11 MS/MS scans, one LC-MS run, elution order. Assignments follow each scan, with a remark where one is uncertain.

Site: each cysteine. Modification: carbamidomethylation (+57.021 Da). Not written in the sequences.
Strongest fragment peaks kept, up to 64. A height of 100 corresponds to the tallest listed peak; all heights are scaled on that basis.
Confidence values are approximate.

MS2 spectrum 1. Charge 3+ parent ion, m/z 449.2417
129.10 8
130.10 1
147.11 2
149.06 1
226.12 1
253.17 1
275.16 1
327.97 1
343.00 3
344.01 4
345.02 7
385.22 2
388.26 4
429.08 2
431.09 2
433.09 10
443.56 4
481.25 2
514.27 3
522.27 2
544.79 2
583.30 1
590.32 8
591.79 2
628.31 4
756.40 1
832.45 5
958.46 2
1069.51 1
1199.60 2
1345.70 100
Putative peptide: LRDENKSDLQK (prob. 99%)
Calculated mass: 1344.6997 Da | Matched intensity: 80% | Precursor neutral mass: 1344.703 Da
Assigned peaks: {"129.10": "y(1)-H2O", "147.11": "y(1)", "253.17": "b(2)-NH3", "385.22": "b(3)", "388.26": "y(3)", "443.56": "precursor-NH3+++", "481.25": "y(8)++", "514.27": "b(4)", "590.32": "y(5)", "591.79": "b(10)-NH3++", "628.31": "b(5)", "756.40": "b(6)", "832.45": "y(7)", "958.46": "b(8)", "1199.60": "b(10)", "1345.70": "precursor"}

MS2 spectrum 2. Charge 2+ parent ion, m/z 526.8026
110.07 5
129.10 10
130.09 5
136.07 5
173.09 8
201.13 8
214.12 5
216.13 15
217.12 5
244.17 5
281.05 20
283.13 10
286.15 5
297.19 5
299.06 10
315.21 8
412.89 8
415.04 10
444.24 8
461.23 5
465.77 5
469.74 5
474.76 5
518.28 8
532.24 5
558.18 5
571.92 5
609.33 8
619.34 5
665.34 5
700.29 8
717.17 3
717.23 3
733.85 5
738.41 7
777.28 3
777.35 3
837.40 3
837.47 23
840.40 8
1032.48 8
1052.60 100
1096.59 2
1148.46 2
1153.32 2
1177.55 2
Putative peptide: SKVEFLTTK (prob. 90%)
Calculated mass: 1051.5914 Da | Matched intensity: 48% | Precursor neutral mass: 1051.591 Da
Assigned peaks: {"129.10": "y(1)-H2O", "130.09": "y(1)-NH3", "216.13": "b(2)", "297.19": "b(3)-H2O", "315.21": "b(3)", "444.24": "b(4)", "518.28": "precursor-NH3++", "738.41": "y(6)", "837.47": "y(7)", "1052.60": "precursor"}

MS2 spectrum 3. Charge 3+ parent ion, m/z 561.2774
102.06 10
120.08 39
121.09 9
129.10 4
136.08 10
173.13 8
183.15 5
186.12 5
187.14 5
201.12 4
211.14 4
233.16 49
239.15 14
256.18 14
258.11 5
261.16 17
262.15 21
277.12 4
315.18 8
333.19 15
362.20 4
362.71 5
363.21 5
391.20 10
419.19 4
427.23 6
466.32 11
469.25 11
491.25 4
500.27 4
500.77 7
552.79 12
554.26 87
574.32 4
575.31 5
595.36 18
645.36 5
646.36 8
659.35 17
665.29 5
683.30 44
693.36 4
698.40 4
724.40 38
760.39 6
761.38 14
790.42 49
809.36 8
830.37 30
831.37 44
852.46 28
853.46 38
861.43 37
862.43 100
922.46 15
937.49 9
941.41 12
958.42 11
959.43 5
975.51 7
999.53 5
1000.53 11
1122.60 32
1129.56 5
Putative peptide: VRPLEEQFEYESR (prob. 99%)
Calculated mass: 1680.8107 Da | Matched intensity: 40% | Precursor neutral mass: 1680.810 Da
Assigned peaks: {"102.06": "Imm-E", "120.08": "b(2)-NH3++", "136.08": "Imm-Y", "239.15": "b(2)-NH3", "256.18": "b(2)", "262.15": "y(2)", "391.20": "y(3)", "466.32": "b(4)", "491.25": "b(8)-H2O++", "500.27": "b(8)++", "554.26": "y(4)", "595.36": "b(5)", "665.29": "y(5)-H2O", "683.30": "y(5)", "724.40": "b(6)", "830.37": "y(6)", "852.46": "b(7)", "941.41": "y(7)-NH3", "958.42": "y(7)", "999.53": "b(8)"}

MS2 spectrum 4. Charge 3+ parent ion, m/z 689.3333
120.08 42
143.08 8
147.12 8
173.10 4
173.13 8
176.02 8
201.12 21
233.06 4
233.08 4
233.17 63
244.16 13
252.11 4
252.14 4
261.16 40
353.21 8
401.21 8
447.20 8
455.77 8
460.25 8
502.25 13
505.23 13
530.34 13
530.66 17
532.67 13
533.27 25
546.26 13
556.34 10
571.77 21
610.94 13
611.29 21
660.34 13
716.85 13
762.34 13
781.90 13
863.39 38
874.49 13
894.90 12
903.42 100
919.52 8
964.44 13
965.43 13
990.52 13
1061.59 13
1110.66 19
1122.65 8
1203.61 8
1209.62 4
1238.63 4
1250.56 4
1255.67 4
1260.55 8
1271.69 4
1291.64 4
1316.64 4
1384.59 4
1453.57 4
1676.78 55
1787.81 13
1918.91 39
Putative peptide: FLEDEVNRVTTTDENQR (prob. 99%)
Calculated mass: 2064.9712 Da | Matched intensity: 54% | Precursor neutral mass: 2064.978 Da
Assigned peaks: {"120.08": "Imm-F", "233.17": "a(2)", "261.16": "b(2)", "502.25": "b(8)++", "505.23": "b(4)", "546.26": "y(4)", "716.85": "y(12)++", "762.34": "y(6)", "863.39": "y(7)", "894.90": "y(15)-NH3++", "903.42": "y(15)++", "964.44": "y(8)", "1203.61": "b(10)", "1316.64": "y(11)-NH3", "1676.78": "y(14)", "1787.81": "y(15)-H2O", "1918.91": "y(16)"}

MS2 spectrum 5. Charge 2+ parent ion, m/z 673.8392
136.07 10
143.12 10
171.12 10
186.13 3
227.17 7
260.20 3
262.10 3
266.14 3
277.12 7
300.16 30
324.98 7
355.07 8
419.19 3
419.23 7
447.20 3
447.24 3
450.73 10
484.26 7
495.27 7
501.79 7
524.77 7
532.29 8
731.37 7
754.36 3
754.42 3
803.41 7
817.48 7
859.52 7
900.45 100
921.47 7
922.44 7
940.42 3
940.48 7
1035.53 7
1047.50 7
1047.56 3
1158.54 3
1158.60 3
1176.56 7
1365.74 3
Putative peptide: AVEFPGGDLATNR (prob. 90%)
Calculated mass: 1345.6626 Da | Matched intensity: 53% | Precursor neutral mass: 1345.664 Da
Assigned peaks: {"143.12": "a(2)", "277.12": "EF internal", "300.16": "b(3)", "419.23": "a(4)", "447.24": "b(4)", "450.73": "y(9)++", "803.41": "y(8)", "900.45": "y(9)", "1158.54": "y(11)-H2O", "1176.56": "y(11)"}

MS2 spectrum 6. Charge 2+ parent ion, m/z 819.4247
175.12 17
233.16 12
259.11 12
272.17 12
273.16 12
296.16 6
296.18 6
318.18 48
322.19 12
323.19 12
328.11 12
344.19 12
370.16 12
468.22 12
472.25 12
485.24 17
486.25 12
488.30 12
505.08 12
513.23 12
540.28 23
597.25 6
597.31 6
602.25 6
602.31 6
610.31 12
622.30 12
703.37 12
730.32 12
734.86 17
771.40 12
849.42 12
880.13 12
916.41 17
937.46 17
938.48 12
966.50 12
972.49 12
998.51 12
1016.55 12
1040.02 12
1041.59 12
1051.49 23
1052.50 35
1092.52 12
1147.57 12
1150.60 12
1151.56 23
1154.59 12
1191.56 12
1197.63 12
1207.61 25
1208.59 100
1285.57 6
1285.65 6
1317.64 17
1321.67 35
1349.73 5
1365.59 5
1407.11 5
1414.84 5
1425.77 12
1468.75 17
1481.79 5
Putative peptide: VAFLGVDSNLHYFR (prob. 90%)
Calculated mass: 1636.8362 Da | Matched intensity: 20% | Precursor neutral mass: 1636.835 Da
Assigned peaks: {"175.12": "y(1)", "318.18": "b(3)", "322.19": "y(2)", "468.22": "y(3)-NH3", "622.30": "y(4)", "771.40": "b(8)-H2O", "998.51": "b(10)-H2O", "1016.55": "b(10)", "1051.49": "y(8)", "1207.61": "y(10)"}

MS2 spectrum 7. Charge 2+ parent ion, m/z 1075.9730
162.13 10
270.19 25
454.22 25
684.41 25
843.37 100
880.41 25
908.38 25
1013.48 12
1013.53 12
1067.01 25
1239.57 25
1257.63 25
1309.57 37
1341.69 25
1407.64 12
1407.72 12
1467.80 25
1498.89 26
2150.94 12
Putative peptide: LGEGVECYTEGIPYEFCK (prob. 60%) or other (prob. 40%)
Precursor neutral mass: 2149.931 Da
Assigned peaks: {"454.22": "y(3)", "843.37": "y(6)", "908.38": "b(8)", "1013.48": "y(8)", "2150.94": "precursor"}

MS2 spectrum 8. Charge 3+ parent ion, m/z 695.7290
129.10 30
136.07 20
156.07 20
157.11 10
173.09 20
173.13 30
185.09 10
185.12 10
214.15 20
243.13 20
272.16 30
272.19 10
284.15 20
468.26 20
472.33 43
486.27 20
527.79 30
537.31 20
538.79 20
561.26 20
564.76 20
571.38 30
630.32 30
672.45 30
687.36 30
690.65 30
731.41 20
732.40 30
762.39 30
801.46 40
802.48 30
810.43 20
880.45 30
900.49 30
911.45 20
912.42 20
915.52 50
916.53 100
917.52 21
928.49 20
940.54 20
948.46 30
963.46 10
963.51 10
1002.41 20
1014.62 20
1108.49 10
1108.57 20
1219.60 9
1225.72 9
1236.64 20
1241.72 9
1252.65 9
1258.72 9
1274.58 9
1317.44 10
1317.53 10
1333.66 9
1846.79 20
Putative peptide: FQKIDVPAATVNETVAILR (prob. 90%)
Calculated mass: 2084.1630 Da | Matched intensity: 14% | Precursor neutral mass: 2084.165 Da
Assigned peaks: {"157.11": "y(1)-H2O", "472.33": "y(4)", "571.38": "y(5)", "672.45": "y(6)", "731.41": "b(6)", "915.52": "y(8)"}

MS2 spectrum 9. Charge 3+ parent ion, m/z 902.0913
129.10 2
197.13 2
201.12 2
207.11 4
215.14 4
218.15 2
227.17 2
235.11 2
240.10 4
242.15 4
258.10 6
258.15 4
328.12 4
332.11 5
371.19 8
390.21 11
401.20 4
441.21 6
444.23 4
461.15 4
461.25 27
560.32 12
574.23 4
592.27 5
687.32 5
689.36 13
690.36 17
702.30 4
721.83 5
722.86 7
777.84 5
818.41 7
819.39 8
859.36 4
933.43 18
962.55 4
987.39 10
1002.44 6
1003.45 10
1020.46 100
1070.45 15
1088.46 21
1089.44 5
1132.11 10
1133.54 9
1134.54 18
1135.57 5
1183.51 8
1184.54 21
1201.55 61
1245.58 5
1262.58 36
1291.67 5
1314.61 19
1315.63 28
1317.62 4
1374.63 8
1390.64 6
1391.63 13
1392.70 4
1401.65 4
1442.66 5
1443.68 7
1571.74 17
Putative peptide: SFIDEHEETLIQELSDEEVANTR (prob. 99%)
Calculated mass: 2703.2511 Da | Matched intensity: 68% | Precursor neutral mass: 2703.252 Da
Assigned peaks: {"227.17": "LI internal", "235.11": "b(2)", "242.15": "IQ internal", "332.11": "SDE internal", "371.19": "IQE internal", "390.21": "y(3)", "401.20": "y(7)-NH3++", "444.23": "y(4)-NH3", "461.15": "SDEE internal", "461.25": "y(4)", "560.32": "y(5)", "592.27": "b(5)", "687.32": "y(12)-NH3++", "689.36": "y(6)", "721.83": "b(12)++", "777.84": "b(13)-NH3++", "818.41": "y(7)", "933.43": "y(8)", "987.39": "b(8)", "1002.44": "y(9)-H2O", "1003.45": "y(9)-NH3", "1020.46": "y(9)", "1070.45": "b(9)-H2O", "1088.46": "b(9)", "1133.54": "y(10)", "1183.51": "b(10)-H2O", "1201.55": "b(10)", "1245.58": "y(11)-NH3", "1262.58": "y(11)", "1314.61": "b(11)", "1390.64": "y(12)", "1442.66": "b(12)", "1571.74": "b(13)"}

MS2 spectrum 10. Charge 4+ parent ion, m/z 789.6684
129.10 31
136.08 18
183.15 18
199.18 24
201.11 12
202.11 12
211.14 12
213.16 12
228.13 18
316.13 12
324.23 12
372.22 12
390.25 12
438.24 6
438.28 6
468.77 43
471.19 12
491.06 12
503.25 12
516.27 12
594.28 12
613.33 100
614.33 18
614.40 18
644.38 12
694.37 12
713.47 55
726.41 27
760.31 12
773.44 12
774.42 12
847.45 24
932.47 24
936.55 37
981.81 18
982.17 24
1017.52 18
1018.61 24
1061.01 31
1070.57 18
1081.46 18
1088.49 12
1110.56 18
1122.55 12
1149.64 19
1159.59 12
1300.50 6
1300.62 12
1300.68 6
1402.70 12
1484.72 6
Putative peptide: NFDLKEDPEVLTEKVFESVPILPGQSPK (prob. 90%)
Calculated mass: 3154.6438 Da | Matched intensity: 39% | Precursor neutral mass: 3154.644 Da
Assigned peaks: {"129.10": "y(1)-H2O", "468.77": "y(9)++", "516.27": "y(5)", "594.28": "b(10)++", "613.33": "y(6)", "726.41": "y(7)", "936.55": "y(9)", "1017.52": "b(17)++", "1018.61": "y(10)-NH3", "1061.01": "b(18)++", "1088.49": "b(9)", "1110.56": "b(19)++", "1300.62": "b(11)"}

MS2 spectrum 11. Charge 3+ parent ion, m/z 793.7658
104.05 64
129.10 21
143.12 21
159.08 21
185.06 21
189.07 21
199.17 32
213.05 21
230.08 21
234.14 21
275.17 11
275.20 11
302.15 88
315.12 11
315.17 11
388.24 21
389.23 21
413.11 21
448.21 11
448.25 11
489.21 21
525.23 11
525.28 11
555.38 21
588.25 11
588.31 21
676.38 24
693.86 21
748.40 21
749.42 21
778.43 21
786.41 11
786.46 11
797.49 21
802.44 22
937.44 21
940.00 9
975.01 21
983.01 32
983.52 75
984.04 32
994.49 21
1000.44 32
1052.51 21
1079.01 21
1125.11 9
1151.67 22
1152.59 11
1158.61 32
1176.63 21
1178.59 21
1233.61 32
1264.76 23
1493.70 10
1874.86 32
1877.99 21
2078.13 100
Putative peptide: MGIISDADAQLLLHVPLMNISK (prob. 90%)
Calculated mass: 2378.2702 Da | Matched intensity: 31% | Precursor neutral mass: 2378.276 Da
Assigned peaks: {"104.05": "Imm-M", "129.10": "y(1)-H2O", "189.07": "b(2)", "302.15": "b(3)", "315.17": "NIS internal", "802.44": "y(7)", "983.01": "y(18)++", "1151.67": "y(10)", "1264.76": "y(11)", "1877.99": "y(17)", "2078.13": "y(19)"}

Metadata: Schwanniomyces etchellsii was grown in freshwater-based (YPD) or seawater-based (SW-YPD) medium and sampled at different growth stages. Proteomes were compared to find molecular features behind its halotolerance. Recorded for this sample: organism: Schwanniomyces etchellsii; strain: CECT 11406; material: yeast cells. Enzyme used for proteolysis: trypsin. Acquired on TripleTOF 6600+.